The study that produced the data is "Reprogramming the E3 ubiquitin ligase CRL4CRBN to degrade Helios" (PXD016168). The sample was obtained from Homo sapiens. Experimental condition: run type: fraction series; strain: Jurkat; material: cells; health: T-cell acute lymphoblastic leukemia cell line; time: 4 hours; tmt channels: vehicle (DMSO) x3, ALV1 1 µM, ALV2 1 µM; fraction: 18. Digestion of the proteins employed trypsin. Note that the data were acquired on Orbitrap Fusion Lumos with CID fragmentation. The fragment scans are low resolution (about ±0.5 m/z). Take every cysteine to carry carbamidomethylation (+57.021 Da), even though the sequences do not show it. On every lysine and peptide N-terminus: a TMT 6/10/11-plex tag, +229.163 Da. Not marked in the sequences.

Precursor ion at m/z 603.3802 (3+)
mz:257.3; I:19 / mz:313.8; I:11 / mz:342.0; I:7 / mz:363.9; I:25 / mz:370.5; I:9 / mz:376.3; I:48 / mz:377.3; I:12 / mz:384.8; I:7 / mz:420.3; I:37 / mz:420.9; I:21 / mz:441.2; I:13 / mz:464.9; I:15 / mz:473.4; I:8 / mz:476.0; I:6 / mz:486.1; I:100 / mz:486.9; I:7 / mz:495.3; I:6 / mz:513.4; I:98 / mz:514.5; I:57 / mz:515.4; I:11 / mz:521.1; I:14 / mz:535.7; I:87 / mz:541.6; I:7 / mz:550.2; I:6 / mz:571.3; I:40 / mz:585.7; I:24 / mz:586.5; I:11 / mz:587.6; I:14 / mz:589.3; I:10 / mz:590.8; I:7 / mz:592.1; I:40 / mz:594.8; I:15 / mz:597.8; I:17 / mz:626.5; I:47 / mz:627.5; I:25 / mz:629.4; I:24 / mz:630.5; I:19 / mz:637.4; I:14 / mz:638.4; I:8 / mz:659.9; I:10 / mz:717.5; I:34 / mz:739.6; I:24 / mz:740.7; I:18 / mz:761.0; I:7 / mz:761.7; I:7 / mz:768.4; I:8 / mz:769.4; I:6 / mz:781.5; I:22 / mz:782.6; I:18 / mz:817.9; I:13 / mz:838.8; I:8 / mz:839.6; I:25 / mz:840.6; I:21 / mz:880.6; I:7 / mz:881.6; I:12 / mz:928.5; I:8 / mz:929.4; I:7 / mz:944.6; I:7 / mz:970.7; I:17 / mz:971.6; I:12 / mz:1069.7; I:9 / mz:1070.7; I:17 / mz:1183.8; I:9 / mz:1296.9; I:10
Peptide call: AASGLPLMVIIHK
Assignment confidence: confident, 99%
Theoretical neutral mass: 1807.1159 Da | Error: +1.6 ppm | Bonds covered: 8 of 12 | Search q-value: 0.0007 | Protein's organism: Homo sapiens | Precursor neutral mass: 1807.119 Da | Peptide ends: one end was not made by the enzyme | Residues whose order the peaks leave open: A1-L5
Peak assignments:
376.3	y1 +K
513.4	y2 +H
257.3	y2^2
626.5	y3 +I
313.8	y3^2
739.6	y4 +I
370.5	y4^2
838.8	y5 +V
590.8	y8^2 +PLM
629.4	b5
363.9	b6^2 +P
839.6	b7 +L
420.3	b7^2
970.7	b8 +M
486.1	b8^2
1069.7	b9 +V
535.7	b9^2
592.1	b10^2 +I
597.8	precursor-18^3
377.3	y1 isotope
627.5	y3 isotope
971.6	b8 isotope